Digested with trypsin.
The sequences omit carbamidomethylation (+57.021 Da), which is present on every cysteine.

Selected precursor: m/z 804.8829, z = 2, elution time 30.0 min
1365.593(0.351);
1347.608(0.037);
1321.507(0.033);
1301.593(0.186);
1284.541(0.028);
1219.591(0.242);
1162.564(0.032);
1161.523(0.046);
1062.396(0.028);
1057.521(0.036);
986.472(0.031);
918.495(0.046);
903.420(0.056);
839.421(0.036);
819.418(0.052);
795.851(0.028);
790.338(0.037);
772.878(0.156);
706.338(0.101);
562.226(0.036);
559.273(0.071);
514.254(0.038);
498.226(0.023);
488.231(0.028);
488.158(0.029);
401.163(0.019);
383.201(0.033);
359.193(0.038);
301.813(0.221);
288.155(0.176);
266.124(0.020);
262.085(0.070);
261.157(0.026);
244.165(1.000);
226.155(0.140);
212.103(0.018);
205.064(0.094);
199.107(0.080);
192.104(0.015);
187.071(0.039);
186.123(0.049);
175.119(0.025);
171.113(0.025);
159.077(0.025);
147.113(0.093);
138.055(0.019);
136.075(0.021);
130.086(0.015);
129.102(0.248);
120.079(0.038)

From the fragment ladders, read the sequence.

The precursor m/z of 804.8829 at charge 2+ translates to a neutral mass of 1607.751 Da.

y series from the C-terminal end, starting value H2O + H+ (19.018):
y1 147.113: +128.095 = K
y2 244.165: +97.052 = P
y3 359.193: +115.028 = D
y4 488.231: +129.038 = E
y5 559.273: +71.042 = A
y6 706.338: +147.065 = F
y7 819.418: +113.080 = L/I
y8 918.495: +99.077 = V
y10 1162.564: +244.069 = a gap that may be D + E, or M(+15.99) + P (this step gives no order)
y11 1219.591: +57.027 = G
Remainder from the last y ion to MH+: 389.17 = an unresolved gap

b ladder, starting at 1.007 for a proton, read from the N-terminus:
b2 205.064: +204.057 = a gap that may be G + M(+15.99) (this step gives no order)
b3 262.085: +57.021 = G
b? 562.226: +300.141 = a gap that may be H + Y, or N + W (this step gives no order)
b? 790.338: +228.112 = a gap that may be D + L/I, or E + V, or M + P (this step gives no order)
b? 903.420: +113.082 = L/I
b? 1365.593: +462.173 = an unresolved gap
Between the last b ion and the whole peptide (MH+ - H2O): 225.15 = a gap that may be K + P (this step gives no order)

The complement of y 1219.591 lies 128.09 from b 262.085: K
The complement of y 1162.564 lies 115.02 from b 562.226: D
The complement of y 918.495 lies 129.04 from b 562.226: E

Reading, N- to C-terminus: <204.057>GKGDEVLFAEDPK (unresolved stretches are given as masses). I and L are not distinguished.

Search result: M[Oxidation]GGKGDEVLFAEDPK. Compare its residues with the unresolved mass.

204.057 = M[Oxidation]G (calculated 204.057)
The peptide's calculated mass is 1607.750 Da.

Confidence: very high, 99%
Identified fragments: y2+ 244.165, b13+ 1365.593, y1-H2O+ 129.102, y11+ 1219.591, b13-CH4SO+ 1301.593, precursor-CH4SO++ 772.878, y2-H2O+ 226.155, y6+ 706.338, b2+ 205.064, y1+ 147.113, y5+ 559.273, b3+ 262.085, b9+ 903.420, y7+ 819.418, internal-GK 186.123, y8+ 918.495, y3+ 359.193, imm F 120.079, b13-H2O+ 1347.608, b8+ 790.338, b9-CH4SO+ 839.421, b6+ 562.226, b5-CH4SO+ 383.201, y10+ 1162.564, y4+ 488.231, internal-LF 261.157, b6-CH4SO+ 498.226, internal-GDEV 401.163, y1-NH3+ 130.086